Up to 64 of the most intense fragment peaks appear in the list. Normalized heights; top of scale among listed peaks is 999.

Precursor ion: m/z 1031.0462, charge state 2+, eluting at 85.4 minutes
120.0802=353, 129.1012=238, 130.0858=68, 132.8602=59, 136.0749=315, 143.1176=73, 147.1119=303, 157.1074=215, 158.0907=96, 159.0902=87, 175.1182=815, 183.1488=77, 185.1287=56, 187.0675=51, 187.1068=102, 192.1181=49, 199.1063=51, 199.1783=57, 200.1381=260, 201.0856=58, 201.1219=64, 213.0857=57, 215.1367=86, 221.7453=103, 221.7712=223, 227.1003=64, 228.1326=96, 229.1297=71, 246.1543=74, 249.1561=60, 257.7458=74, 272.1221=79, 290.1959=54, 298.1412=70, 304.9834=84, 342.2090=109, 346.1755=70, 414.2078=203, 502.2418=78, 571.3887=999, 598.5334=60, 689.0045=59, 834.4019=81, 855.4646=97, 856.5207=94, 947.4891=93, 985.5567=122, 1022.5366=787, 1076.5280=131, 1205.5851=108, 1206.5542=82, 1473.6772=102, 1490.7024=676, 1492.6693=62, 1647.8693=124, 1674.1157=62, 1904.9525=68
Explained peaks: 175.12 (y1); 246.15 (y2); 571.39 (y5); 856.52 (y8); 985.56 (y9); 1647.87 (y15); 414.21 (b3); 834.40 (b7); 947.49 (b8); 1076.53 (b9); 1205.59 (b10); 1490.70 (b13); 157.11 (y1-H2O); 158.09 (y1-NH3); 229.13 (y2-NH3); 342.21 (y3-NH3); 1473.68 (b13-NH3); 1022.54 (precursor-NH3^2); 185.13 (internal-LA); 272.12 (internal-GDV); 136.07 (immonium Y)
Peptide matches:
- RQESGYLIEEIGDVLLAR (good, 90%)
Mods: none | Molecular formula: C90H149N25O30 | Calculated mass: 2060.0902 Da | Source protein: Rho guanine nucleotide exchange factor 1 (Arhgef1, Q61210) | Location: 481-498 | Protein's organism: Mus musculus | Neutral mass: 2060.078 Da | Residues whose order the peaks leave open: R1-E3, S4-L7, I11-D13, V14-L16

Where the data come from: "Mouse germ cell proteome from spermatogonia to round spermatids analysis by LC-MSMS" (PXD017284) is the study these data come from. The sample analysed here came from Mus musculus. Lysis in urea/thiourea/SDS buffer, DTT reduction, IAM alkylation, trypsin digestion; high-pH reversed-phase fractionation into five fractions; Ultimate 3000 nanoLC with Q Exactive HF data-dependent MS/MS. Sample conditions: material: male germ cells; fraction: fraction 2. The digestion used trypsin. Note that the data were acquired on Q Exactive HF with HCD fragmentation.